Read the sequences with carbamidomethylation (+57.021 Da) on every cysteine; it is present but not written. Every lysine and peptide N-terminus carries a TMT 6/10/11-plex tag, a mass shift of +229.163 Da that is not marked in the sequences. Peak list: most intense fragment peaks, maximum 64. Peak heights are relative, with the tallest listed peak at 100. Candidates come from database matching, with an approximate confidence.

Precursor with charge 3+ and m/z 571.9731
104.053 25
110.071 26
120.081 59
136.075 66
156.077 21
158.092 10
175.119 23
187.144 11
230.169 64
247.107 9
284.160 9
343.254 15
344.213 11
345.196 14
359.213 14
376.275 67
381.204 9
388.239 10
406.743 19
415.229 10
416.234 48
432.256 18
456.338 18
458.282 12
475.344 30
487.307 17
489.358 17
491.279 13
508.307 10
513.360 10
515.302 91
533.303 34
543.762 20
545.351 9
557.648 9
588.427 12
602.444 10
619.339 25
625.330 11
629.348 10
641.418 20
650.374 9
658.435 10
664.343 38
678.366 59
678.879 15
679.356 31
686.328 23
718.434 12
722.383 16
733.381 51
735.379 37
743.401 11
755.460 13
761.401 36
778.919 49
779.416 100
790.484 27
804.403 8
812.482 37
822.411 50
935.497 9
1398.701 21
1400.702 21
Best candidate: DAVYTLSAMTSGIR (0.99)
Mods: only the fixed ones
Chemical formula: C71[13C]4H125N18[15N]O24S
Calculated monoisotopic mass: 1712.8970 Da
Bonds covered: 11 of 13
Source protein: TRIO and F-actin-binding protein (TRIOBP, Q9H2D6)
Position in protein: 1862-1875
Explained peaks:
  104.053 immonium M
  136.075 immonium Y
  158.092 y(1)-NH3
  175.119 y(1)
  230.169 tag ion
  345.196 b(1)
  388.239 a(2)
  415.229 y(4)-NH3
  416.234 b(2)
  432.256 y(4)
  487.307 a(3)
  515.302 b(3)
  533.303 y(5)
  650.374 a(4)
  664.343 y(6)
  678.366 b(4)
  735.379 y(7)
  761.401 b(5)-H2O
  779.416 b(5)
  804.403 y(8)-H2O
  822.411 y(8)
  935.497 y(9)

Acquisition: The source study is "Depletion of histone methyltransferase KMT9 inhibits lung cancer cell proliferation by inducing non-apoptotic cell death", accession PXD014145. Sampled organism(s): Homo sapiens. Conditions of this sample: strain: A549; material: cells; time: 3 days after transfection; medium: DMEM with 10% fetal calf serum; mixed conditions: siControl and siKMT9alpha knock-down, 4 replicates each. Digest: trypsin. The mass spectrometer used was Q Exactive, with HCD as the fragmentation method.